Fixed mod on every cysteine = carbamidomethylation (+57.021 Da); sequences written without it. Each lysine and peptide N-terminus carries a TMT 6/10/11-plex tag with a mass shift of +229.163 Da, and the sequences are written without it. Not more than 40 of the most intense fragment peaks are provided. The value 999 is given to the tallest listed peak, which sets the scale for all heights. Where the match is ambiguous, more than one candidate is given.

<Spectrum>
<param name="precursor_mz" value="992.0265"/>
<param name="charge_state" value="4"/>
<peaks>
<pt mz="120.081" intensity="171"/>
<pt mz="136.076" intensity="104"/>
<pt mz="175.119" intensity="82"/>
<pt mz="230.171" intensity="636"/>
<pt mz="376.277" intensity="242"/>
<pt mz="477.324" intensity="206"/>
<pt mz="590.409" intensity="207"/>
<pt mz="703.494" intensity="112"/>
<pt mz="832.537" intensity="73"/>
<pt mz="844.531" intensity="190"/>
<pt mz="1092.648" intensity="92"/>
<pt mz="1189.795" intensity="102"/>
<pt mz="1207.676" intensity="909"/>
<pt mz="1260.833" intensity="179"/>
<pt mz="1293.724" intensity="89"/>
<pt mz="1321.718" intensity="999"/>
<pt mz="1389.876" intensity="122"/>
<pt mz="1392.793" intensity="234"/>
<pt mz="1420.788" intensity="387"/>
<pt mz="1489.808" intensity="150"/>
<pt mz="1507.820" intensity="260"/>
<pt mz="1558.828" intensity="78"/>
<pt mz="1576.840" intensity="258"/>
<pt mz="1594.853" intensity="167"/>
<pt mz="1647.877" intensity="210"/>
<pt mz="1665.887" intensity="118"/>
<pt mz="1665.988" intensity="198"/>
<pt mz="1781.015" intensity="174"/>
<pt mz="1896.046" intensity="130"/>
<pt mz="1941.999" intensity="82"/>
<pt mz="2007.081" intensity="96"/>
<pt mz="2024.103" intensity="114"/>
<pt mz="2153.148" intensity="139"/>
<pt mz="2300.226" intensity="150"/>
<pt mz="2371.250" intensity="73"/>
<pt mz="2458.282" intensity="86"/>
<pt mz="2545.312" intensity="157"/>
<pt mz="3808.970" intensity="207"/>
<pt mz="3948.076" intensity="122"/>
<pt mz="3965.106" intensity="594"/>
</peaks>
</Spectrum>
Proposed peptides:
1) QKEFTDNVSSAFEQDDFEEAKEILTK (very strong)
Modifications: only the fixed ones
Elemental formula: C165[13C]16H282N36[15N]4O58
Error: +0.1 ppm
Explained intensity: 93%
Taxon: Homo sapiens
Fragment annotation: y1 at 376.277 | y2 at 477.324 | y3 at 590.409 | y4 at 703.494 | y5 at 832.537 | y6 at 1189.795 | y7 at 1260.833 | y8 at 1389.876 | y10 at 1665.988 | y11 at 1781.015 | y12 at 1896.046 | y13 at 2024.103 | y14 at 2153.148 | y15 at 2300.226 | y16 at 2371.250 | y17 at 2458.282 | y18 at 2545.312 | b3 at 844.531 | b5 at 1092.648 | b6 at 1207.676 | b7 at 1321.718 | b8 at 1420.788 | b9 at 1507.820 | b10 at 1594.853 | b11 at 1665.887 | b13 at 1941.999 | y13-NH3 at 2007.081 | b9-H2O at 1489.808 | b10-H2O at 1576.840 | b11-H2O at 1647.877 | a7 at 1293.724 | a8 at 1392.793 | prec at 3965.106 | imm. F at 120.081 | intact tag at 230.171

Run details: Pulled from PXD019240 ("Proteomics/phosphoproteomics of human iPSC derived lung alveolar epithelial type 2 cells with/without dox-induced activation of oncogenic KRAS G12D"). Species sampled: Homo sapiens. Experimental condition: strain: iPSC line with NKX2-1 GFP and SFTPC tdTomato reporters; material: iPSC-derived alveolar epithelial type 2 cells; genotype: doxycycline-inducible KRAS G12D in AAVS1; extract: whole proteome; tmt mix: doxycycline vs vehicle. Cleaved with trypsin. The peptides were measured on Q Exactive HF-X. These are deconvoluted peaks, so an ion of higher charge, the precursor included, can appear at its 1+ m/z.